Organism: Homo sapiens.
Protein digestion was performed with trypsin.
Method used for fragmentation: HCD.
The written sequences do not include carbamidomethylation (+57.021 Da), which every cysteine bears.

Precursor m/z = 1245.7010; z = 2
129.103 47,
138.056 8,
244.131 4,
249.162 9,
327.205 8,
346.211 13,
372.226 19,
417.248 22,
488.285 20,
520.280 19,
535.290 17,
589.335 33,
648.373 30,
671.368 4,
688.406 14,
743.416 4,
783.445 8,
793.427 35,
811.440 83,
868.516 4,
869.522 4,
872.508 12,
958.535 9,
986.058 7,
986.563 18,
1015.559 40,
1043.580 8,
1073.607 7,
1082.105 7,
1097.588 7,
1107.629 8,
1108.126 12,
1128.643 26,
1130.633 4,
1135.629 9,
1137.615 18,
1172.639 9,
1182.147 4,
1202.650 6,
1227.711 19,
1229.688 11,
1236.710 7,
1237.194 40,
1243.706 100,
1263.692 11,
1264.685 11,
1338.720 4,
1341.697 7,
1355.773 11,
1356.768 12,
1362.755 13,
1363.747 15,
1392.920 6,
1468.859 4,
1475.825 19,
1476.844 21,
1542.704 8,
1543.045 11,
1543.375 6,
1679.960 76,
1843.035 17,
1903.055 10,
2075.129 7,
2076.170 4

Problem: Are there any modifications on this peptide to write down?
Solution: No, nothing to report.

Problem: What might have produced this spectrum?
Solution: YIKDKYPNLQVIGGNVVTAAQAK - confident

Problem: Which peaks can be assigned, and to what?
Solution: y1-H2O+ at 129.103; int(KD) at 244.131; a2+ at 249.162; int(VIGG) at 327.205; y3+ at 346.211; int(KDK) at 372.226; y4+ at 417.248; y5+ at 488.285; b4+ at 520.280; int(KDKY) at 535.290; y6+ at 589.335; b5+ at 648.373; y7-NH3+ at 671.368; y7+ at 688.406; y16-NH3++ at 783.445; b6-H2O+ at 793.427; b6+ at 811.440; y10+ at 958.535; y19++ at 986.058; y11+ at 1015.559; y20++ at 1043.580; y21++ at 1107.629; y21++ isotope at 1108.126; y12+ at 1128.643; b9+ at 1135.629; b22++ at 1172.639; y13+ at 1227.711; p-H2O++ at 1236.710; p-NH3++ at 1237.194; b10+ at 1263.692; b10+ isotope at 1264.685; y14+ at 1355.773; y14+ isotope at 1356.768; b11+ at 1362.755; b11+ isotope at 1363.747; y15+ at 1468.859; b12+ at 1475.825; y17+ at 1679.960; y18+ at 1843.035

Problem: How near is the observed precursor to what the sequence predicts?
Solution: m/z calculated: 1245.6894. Resulting error: +9.3 ppm.